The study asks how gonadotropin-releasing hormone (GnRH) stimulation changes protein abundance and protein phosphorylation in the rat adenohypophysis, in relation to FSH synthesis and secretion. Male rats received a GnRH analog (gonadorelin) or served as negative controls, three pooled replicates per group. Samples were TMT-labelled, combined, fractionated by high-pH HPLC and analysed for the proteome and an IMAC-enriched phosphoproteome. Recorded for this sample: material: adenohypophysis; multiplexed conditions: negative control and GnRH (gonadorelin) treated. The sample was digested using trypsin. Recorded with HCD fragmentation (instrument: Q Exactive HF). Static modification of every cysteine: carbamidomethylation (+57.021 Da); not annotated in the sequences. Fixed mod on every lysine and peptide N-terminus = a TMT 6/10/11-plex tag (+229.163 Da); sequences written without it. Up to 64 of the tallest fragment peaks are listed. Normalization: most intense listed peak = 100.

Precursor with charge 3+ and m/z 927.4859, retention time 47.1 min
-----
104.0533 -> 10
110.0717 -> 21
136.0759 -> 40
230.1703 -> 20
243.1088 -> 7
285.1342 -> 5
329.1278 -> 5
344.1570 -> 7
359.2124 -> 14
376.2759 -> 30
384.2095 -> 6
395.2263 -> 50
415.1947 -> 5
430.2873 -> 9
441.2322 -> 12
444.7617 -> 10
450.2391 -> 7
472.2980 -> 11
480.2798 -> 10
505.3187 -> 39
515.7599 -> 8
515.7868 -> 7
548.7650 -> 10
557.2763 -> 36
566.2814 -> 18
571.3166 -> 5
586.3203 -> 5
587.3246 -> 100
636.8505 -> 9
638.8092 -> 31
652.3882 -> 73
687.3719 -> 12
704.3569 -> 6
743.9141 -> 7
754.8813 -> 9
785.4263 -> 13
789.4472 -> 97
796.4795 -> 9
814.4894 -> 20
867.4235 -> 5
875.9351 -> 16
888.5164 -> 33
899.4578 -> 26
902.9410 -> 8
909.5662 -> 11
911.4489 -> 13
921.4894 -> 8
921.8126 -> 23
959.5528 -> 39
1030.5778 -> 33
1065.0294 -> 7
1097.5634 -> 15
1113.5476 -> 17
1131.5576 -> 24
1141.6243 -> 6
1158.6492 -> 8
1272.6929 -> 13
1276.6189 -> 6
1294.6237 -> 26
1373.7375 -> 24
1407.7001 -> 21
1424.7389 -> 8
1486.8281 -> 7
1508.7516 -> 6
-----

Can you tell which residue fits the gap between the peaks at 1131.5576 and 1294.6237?
The step is 163.0661; tyrosine (Y) has residue mass 163.0633 and matches it.

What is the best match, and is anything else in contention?
ELDPTNMTYITNQAAVHFEK - high

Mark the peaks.
587.3246 (b(3)) | 789.4472 (y(4)) | 652.3882 (y(3)) | 395.2263 (y(4)^2) | 136.0759 (Imm-Y) | 959.5528 (y(6)) | 505.3187 (y(2)) | 888.5164 (y(5)) | 376.2759 (y(1)) | 1294.6237 (b(9)) | 1373.7375 (y(10)) | 1131.5576 (b(8)) | 921.8126 (precursor-NH3^3) | 110.0717 (Imm-H) | 1407.7001 (b(10)) | 230.1703 (whole tag) | 1113.5476 (b(8)-H2O) | 1097.5634 (y(17)^2) | 359.2124 (b(1)) | 1272.6929 (y(9)) | 785.4263 (b(5)) | 687.3719 (y(10)^2) | 472.2980 (b(2)) | 480.2798 (y(6)^2) | 104.0533 (Imm-M) | 444.7617 (y(5)^2) | 636.8505 (y(9)^2) | 1158.6492 (y(8)) | 243.1088 (int NQ) | 1065.0294 (b(17)^2) | 344.1570 (int TNQ) | 743.9141 (y(11)^2) | 1486.8281 (y(11)) | 1276.6189 (b(9)-H2O) | 1508.7516 (b(11)) | 1141.6243 (y(8)-NH3) | 571.3166 (y(8)-NH3^2) | 285.1342 (int HF) | 415.1947 (int TNQA)